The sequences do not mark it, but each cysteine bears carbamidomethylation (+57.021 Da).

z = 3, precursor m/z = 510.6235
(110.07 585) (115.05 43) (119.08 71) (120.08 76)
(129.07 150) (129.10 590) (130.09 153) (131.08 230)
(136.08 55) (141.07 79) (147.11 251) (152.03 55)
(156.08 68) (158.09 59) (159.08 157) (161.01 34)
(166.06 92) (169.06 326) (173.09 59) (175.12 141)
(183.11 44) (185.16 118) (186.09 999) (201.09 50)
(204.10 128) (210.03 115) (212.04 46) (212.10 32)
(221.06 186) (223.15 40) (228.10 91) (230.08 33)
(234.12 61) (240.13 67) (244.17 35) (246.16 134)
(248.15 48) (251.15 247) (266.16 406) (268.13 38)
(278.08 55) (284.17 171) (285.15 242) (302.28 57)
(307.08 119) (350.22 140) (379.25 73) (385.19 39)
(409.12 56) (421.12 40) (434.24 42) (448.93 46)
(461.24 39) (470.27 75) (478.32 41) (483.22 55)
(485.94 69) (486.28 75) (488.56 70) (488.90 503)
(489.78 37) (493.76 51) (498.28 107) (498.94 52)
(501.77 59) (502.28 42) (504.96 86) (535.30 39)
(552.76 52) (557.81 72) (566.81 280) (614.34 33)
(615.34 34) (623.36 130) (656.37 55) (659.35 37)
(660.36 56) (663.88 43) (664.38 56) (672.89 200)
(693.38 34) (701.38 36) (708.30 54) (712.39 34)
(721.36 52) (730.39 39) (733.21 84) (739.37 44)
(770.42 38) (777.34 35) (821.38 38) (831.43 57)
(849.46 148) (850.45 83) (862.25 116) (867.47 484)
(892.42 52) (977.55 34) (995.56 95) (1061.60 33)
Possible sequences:
1. GQVIHKPNSVSVHK - confident
Mods: none; Theoretical neutral mass: 1528.8474 Da; Error: +0.8 ppm; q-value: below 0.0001; From protein: Elongation factor Tu, chloroplastic (Tuf1, D8LDT2); Precursor neutral mass: 1528.849 Da; Residues the ladder does not order: G1-Q2, S9-V10, S11-V12
Peak labels: Imm-H at 110.07, y1-H2O at 129.10, y1-NH3 at 130.09, y1 at 147.11, a2 at 158.09, b2-NH3 at 169.06, b2 at 186.09, int PN at 212.10, int IH-CO at 223.15, int IH at 251.15, y2-H2O at 266.16, b3-NH3 at 268.13, y2 at 284.17, b3 at 285.15, int VIH at 350.22, int IHK at 379.25, y8++ at 434.24, y12+++ at 448.93, y4 at 470.27, int VIHK at 478.32, y9++ at 498.28, b5 at 535.30, y10-H2O++ at 557.81, y10++ at 566.81, b12-NH3++ at 615.34, y11++ at 623.36, y6 at 656.37, y12-H2O++ at 663.88, y12-NH3++ at 664.38, y12++ at 672.89, y7 at 770.42, y8-H2O at 849.46, y8 at 867.47, y9-H2O at 977.55, y9 at 995.56

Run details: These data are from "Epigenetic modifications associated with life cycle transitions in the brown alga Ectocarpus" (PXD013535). Species of origin: Ectocarpus siliculosus. Conditions of this sample: strain: Ec32; material: histones from isolated nuclei; extract: acid-extracted histones, SDS-PAGE gel band, protease digest. Protease for the digest: trypsin. The fragmentation method was HCD, and the measurements were made on Q Exactive HF-X.